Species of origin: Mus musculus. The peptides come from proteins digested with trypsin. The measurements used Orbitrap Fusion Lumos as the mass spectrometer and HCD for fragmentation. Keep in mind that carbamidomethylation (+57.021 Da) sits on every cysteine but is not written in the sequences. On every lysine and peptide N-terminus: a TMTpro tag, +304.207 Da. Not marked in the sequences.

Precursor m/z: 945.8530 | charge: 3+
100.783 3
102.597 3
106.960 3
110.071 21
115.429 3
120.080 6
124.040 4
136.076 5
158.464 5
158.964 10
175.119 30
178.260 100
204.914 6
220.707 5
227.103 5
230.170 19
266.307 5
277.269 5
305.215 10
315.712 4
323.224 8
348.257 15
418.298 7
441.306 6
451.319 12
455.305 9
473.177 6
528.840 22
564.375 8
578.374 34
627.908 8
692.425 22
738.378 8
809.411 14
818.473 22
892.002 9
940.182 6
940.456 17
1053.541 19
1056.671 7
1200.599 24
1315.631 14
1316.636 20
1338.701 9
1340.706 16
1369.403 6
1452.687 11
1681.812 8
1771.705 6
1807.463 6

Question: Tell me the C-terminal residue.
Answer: Arginine, written R.

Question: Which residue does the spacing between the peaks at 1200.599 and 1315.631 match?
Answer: Here the gap is 115.032, a match for aspartate (D) with its residue mass of 115.027.

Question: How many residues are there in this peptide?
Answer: 19 residues long.

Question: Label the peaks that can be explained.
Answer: y1 at 175.119, y6 at 738.378, y7 at 809.411, y8 at 940.456, y9 at 1053.541, y10 at 1200.599, y11 at 1315.631, y12 at 1452.687, b3++ at 455.305, b4 at 1056.671, b4++ at 528.840, b5++ at 578.374, b6++ at 627.908, b7++ at 692.425, b9++ at 818.473, b10++ at 892.002, p-NH3+++ at 940.182, immonium H at 110.071, immonium F at 120.080, immonium Y at 136.076, cleaved tag at 305.215, y11 M+1 at 1316.636

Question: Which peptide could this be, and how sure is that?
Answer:
- KTAFVVEHDFIMATYLADR | 99%

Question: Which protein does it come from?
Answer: ATP-binding cassette sub-family E member 1 (Abce1, P61222), residues 513 to 531.

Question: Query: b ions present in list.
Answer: b3, b4, b5, b6, b7, b9 and b10.

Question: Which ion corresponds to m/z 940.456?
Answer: m/z 940.456, ion y8, the last 8 residues (MATYLADR), charge 1+.